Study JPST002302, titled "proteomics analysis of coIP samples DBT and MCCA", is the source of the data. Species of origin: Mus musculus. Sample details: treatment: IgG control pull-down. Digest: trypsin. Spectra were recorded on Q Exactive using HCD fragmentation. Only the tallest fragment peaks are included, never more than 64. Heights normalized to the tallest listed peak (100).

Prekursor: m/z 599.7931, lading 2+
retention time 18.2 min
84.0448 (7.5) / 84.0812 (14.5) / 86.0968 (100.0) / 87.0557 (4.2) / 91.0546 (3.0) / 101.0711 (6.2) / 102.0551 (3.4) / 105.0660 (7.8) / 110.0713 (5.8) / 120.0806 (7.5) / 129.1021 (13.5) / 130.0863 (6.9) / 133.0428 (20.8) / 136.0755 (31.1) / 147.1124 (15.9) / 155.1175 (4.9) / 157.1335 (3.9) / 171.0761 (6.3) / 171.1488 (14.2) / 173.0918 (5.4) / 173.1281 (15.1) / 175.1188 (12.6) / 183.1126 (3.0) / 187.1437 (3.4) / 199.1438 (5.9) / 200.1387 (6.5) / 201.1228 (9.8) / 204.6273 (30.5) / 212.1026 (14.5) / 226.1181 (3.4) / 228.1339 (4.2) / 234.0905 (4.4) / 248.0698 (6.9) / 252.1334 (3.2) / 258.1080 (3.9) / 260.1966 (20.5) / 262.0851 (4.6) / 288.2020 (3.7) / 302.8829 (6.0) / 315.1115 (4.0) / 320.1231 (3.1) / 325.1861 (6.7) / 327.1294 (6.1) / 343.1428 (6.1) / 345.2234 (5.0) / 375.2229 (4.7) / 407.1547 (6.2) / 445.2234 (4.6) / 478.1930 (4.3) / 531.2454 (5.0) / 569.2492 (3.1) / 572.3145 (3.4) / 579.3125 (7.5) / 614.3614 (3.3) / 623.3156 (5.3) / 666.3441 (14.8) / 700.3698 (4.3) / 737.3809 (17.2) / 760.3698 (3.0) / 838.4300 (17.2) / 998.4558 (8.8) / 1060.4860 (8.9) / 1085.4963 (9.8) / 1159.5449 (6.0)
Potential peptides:
1) LSC(+57.02)TASGFN(+0.98)IK (confidence 0.99)
Elemental formula: C51H83N13O18S
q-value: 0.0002
Precursor neutral mass: 1197.572 Da
Residues whose order the peaks leave open: G7-F8
Fragment matches: [(147.1124, "y1"), (260.1966, "y2"), (375.2229, "y3"), (579.3125, "y5"), (666.3441, "y6"), (737.3809, "y7"), (838.4300, "y8"), (998.4558, "y9"), (1085.4963, "y10"), (201.1228, "b2"), (129.1021, "y1-H2O"), (130.0863, "y1-NH3"), (183.1126, "b2-H2O"), (343.1428, "b3-H2O"), (173.1281, "a2"), (173.0918, "internal TA"), (234.0905, "internal C(+57.02)T-CO"), (248.0698, "internal SC(+57.02)"), (262.0851, "internal C(+57.02)T"), (320.1231, "internal GFN(+0.98)"), (407.1547, "internal SGFN(+0.98)"), (84.0812, "Imm-K-NH3"), (86.0968, "Imm-L/I"), (120.0806, "Imm-F"), (133.0428, "Imm-C(cam)")]